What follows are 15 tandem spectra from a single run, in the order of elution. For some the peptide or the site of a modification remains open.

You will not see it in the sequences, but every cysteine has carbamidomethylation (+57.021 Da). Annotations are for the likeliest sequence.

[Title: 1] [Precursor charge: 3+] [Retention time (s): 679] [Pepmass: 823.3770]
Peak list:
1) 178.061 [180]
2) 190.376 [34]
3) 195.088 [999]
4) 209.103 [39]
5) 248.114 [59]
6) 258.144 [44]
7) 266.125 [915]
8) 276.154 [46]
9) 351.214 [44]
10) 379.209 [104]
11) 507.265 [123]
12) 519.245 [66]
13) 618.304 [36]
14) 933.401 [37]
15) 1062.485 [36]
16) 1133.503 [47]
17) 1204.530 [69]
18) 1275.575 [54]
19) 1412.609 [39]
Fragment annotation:
b2	195.088
int HA	209.103
b3-H2O	248.114
y2-H2O	258.144
b3	266.125
y2	276.154
a4	351.214
b4	379.209
b6	507.265
y4	519.245
y5	618.304
y8	933.401
y10	1133.503
y11	1204.530
y12	1275.575
y13	1412.609
Rank 1: GHAIGAPGHEEHAAAEAEDVNQ[Deamidated]EK - about even; else GHAIGAPGHEEHAAAEAEDVN[Deamidated]QEK - about even

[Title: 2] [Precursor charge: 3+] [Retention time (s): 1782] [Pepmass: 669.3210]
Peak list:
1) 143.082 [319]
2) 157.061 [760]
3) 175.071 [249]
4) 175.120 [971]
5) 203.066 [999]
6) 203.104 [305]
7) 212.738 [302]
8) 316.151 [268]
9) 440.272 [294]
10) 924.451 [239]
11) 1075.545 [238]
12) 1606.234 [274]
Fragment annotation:
a2	175.071
y1	175.120
b2	203.066
b3	316.151
y3	440.272
Rank 1: SDIYDSLHFDEKDKHR with an M+1 precursor - more likely than not

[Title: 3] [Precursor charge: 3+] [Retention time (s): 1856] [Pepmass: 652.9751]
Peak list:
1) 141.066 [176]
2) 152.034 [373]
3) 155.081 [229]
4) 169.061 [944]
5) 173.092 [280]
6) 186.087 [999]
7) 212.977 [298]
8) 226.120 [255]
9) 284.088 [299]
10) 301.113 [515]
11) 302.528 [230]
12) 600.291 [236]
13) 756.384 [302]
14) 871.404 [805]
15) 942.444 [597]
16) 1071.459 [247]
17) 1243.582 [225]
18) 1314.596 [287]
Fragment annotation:
int AT-H2O	155.081
b2-NH3	169.061
int AT	173.092
b2	186.087
b3-NH3	284.088
b3	301.113
y5	600.291
y7	756.384
y8	871.404
y9	942.444
y12	1243.582
y13	1314.596
Rank 1: GQDATGIATAEAN[Deamidated]GVMHNAK - highly likely
Chemical formula: C79H129N25O31S; Precursor error: +1.4 ppm; Matched intensity: 78%; Bonds covered: 8 of 19; Residues whose order the peaks leave open: G1-Q2, A4-I7, T9-E11, G14-V15, M16-K20

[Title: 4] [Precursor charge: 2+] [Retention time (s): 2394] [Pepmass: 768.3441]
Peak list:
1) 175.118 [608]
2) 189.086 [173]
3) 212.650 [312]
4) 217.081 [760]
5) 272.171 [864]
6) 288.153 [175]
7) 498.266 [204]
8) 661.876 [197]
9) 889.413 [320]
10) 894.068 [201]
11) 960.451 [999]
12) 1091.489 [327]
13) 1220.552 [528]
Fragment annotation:
y1	175.118
a2	189.086
b2	217.081
y2	272.171
a3	288.153
y4	498.266
y7	889.413
y8	960.451
y9	1091.489
Rank 1: TDVEMANYNPQ[Deamidated]PR - highly likely
Chemical formula: C64H98N18O24S; Precursor error: +0.9 ppm; Matched intensity: 78%; Bonds covered: 7 of 12; Residues whose order the peaks leave open: T1-D2, V3-E4, N7-N9, P10-Q11

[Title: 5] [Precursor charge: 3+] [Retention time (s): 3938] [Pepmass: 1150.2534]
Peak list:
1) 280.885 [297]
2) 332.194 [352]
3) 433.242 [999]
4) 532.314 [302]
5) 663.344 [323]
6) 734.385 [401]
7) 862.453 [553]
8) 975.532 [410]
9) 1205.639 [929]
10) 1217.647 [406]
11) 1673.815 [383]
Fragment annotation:
y4	332.194
y5	433.242
b5	532.314
y7	663.344
y8	734.385
y9	862.453
y10	975.532
b11	1205.639
y12	1217.647
y16	1673.815
Rank 1: KAGFKPDVQYAPASNTVAEQQNQIQAMVTGGAK with an M+1 precursor - highly likely
Chemical formula: C149H239N43O49S; Matched intensity: 94%; Bonds covered: 10 of 32; Residues whose order the peaks leave open: K1-K5, P6-A11, P12-V17, A18-Q21, N22-Q23, M27-V28, G30-K33

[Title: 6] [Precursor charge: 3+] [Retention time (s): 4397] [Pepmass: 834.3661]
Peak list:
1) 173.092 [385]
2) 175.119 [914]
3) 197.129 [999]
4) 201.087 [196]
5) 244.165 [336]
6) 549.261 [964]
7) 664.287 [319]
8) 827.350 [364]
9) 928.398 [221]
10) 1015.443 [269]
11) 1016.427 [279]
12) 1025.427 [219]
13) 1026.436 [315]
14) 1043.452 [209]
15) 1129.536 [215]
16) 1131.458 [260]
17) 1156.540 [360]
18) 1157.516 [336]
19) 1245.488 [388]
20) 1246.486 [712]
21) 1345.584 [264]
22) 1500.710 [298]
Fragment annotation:
a2	173.092
y1	175.119
b2	201.087
y4	549.261
y5	664.287
y6	827.350
y7	928.398
y8	1015.443
b9-H2O	1025.427
b9-H2O isotope	1026.436
b9	1043.452
b10	1156.540
y10	1245.488
y10 isotope	1246.486
Rank 1: EAYYGRDTSIVDDSTYDGWMR with an M+1 precursor - almost certain
Chemical formula: C108H154N28O39S; Matched intensity: 66%; Bonds covered: 10 of 20; Residues whose order the peaks leave open: E1-A2, Y3-S9, G18-M20

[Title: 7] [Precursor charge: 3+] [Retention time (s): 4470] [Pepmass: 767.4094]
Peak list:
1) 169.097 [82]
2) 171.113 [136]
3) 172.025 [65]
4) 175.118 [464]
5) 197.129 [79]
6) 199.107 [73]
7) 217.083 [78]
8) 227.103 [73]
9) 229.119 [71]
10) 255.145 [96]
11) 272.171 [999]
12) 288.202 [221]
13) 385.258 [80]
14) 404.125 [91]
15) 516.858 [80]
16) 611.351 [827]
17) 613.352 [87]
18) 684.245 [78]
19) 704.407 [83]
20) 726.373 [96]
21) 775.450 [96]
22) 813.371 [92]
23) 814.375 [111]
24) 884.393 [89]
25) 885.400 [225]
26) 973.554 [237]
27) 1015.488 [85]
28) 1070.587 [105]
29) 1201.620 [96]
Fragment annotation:
b2	171.113
y1	175.118
y6	704.407
y7	775.450
y9	973.554
y10	1070.587
Rank 1: AVNQDLVGREFPPTAPYLVGR with an M+1 precursor - about even; else AVN[Deamidated]QDLVGREFPPTAPYLVGR - less likely; else AVNQ[Deamidated]DLVGREFPPTAPYLVGR - less likely

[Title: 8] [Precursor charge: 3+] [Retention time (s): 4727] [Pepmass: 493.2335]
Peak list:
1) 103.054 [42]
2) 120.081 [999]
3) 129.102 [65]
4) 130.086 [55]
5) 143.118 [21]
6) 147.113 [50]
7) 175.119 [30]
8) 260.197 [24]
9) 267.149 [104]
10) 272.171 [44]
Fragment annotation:
imm. F	120.081
y1-H2O	129.102
y1-NH3	130.086
y1	147.113
y2	260.197
a2	267.149
Rank 1: FFGGEELTVAEIK + a calcium ion in place of two protons (+37.947 Da) (site open) - about even

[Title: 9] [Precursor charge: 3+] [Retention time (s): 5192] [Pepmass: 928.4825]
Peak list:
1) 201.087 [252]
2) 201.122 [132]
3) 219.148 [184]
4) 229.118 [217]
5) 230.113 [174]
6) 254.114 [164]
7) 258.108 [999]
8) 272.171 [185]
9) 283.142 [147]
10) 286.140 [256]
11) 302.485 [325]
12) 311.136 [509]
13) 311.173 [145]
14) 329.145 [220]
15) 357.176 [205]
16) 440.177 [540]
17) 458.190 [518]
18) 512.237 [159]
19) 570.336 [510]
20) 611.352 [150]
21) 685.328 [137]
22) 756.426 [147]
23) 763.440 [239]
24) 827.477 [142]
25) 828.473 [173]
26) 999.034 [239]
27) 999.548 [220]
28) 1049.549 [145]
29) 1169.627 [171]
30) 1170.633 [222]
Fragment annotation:
b2	201.087
int AAS	230.113
b3-H2O	254.114
int AGE	258.108
int QGP	283.142
int GEV	286.140
b4-H2O	311.136
int PAAA	311.173
b4	329.145
int EVQ	357.176
b5-H2O	440.177
b5	458.190
b7	685.328
y5	763.440
y19 2+	999.034
y20 2+	1049.549
Rank 1: EAAGEVQTPLQGPAAASLGVGDRVWFR with an M+1 precursor - about even

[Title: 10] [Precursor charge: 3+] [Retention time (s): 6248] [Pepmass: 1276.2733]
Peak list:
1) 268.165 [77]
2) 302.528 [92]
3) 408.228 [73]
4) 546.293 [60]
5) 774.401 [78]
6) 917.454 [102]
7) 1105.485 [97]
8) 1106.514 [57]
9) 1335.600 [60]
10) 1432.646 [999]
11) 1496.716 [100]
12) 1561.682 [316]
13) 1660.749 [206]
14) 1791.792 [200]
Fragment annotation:
int PVA	268.165
y4	546.293
y6	774.401
b8	917.454
y9	1105.485
y11	1335.600
y12	1432.646
b13	1496.716
y13	1561.682
y14	1660.749
y15	1791.792
Rank 1: LIDYGFHAPTM[Oxidation]SFPVAGTLMVEPTESEDLDEIER with an M+1 precursor - highly likely
Chemical formula: C169H257N39O58S2; Matched intensity: 91%; Bonds covered: 10 of 33; Residues whose order the peaks leave open: L1-A8, P9-F13, P14-L19, T24-E25, S26-D28, L29-D30, E31-R34

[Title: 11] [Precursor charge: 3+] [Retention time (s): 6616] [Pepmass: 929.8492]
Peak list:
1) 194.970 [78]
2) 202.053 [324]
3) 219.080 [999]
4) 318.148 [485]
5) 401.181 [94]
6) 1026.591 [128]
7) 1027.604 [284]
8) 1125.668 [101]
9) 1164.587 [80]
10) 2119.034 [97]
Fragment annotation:
b2	219.080
b3	318.148
y10	1026.591
y10 isotope	1027.604
y11	1125.668
Rank 1: AM[Oxidation]VASLLGETVSTLRDVPAISDVAVVR with an M+2 precursor - about even

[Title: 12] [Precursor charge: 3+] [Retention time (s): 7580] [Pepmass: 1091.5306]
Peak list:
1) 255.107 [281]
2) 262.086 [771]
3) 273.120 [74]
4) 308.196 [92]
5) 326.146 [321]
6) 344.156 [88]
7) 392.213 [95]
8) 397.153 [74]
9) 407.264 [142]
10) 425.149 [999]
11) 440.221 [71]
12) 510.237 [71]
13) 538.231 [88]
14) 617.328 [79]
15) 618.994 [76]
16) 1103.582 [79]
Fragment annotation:
b2	262.086
int PPL	308.196
a3	397.153
int PPLV	407.264
b3	425.149
a4	510.237
b4	538.231
y6	617.328
Rank 1: M[Oxidation]NYLASPPLVIAYALAGSMHFDFENDALGK with an M+1 precursor - about even

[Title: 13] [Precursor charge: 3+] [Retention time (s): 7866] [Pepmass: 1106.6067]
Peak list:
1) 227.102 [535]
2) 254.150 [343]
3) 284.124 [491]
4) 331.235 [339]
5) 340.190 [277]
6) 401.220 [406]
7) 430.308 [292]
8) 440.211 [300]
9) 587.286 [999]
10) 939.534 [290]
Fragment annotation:
int PE	227.102
int PVG	254.150
b3	284.124
y3	331.235
int PEL	340.190
int PVGF	401.220
y4	430.308
b5	440.211
b6	587.286
Rank 1: ADPVGFVEQAPN[Deamidated]ATLLIDELQRAPELVVALK - less likely; else ADPVGFVEQAPNATLLIDELQRAPELVVALK with an M+1 precursor - less likely; else ADPVGFVEQ[Deamidated]APNATLLIDELQRAPELVVALK - less likely; else ADPVGFVEQAPNATLLIDELQ[Deamidated]RAPELVVALK - less likely

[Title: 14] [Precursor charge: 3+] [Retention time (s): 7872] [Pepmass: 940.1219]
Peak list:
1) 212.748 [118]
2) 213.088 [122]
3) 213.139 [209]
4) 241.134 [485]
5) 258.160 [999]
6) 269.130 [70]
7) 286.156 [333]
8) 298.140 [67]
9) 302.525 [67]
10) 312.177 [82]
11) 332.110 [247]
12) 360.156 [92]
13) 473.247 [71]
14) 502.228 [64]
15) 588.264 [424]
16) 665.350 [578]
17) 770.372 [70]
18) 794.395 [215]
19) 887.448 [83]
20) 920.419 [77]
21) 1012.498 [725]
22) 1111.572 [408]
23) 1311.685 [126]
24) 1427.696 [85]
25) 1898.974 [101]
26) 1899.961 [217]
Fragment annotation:
int PD	213.088
a2	258.160
b2	286.156
y2	312.177
int SED	332.110
int PDF	360.156
b4	502.228
int PDFLD	588.264
y5	665.350
y6	794.395
b8	920.419
y8	1012.498
y9	1111.572
y11	1311.685
Rank 1: WVSEDFGVPDFLDSLVAFQ[Deamidated]PQQHR - highly likely
Chemical formula: C130H184N32O39; Precursor error: +1.4 ppm; Matched intensity: 73%; Bonds covered: 9 of 23; Residues whose order the peaks leave open: W1-V2, S3-E4, D5-V8, P9-D13, S14-L15, A17-F18, P20-Q22, H23-R24

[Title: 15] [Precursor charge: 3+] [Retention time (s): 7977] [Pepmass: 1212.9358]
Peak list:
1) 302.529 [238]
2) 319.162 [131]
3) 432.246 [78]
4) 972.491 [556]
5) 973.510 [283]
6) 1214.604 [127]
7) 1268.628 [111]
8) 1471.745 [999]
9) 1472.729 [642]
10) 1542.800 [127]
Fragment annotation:
y3	319.162
y4	432.246
y9	972.491
b11	1214.604
y14	1471.745
y28-H2O 2+	1472.729
y15	1542.800
Rank 1: APQFTEDQILAM[Oxidation]AAFVQSEAPGPTFPSDQILDGK with an M+1 precursor - about even

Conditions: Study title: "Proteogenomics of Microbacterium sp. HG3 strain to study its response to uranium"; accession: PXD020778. The biological material was derived from Microbacterium sp. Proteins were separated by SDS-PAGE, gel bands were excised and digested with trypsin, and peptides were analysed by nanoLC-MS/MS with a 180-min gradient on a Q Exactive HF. Conditions of this sample: strain: HG3. Digestion: trypsin. Note that the instrument was Q Exactive HF.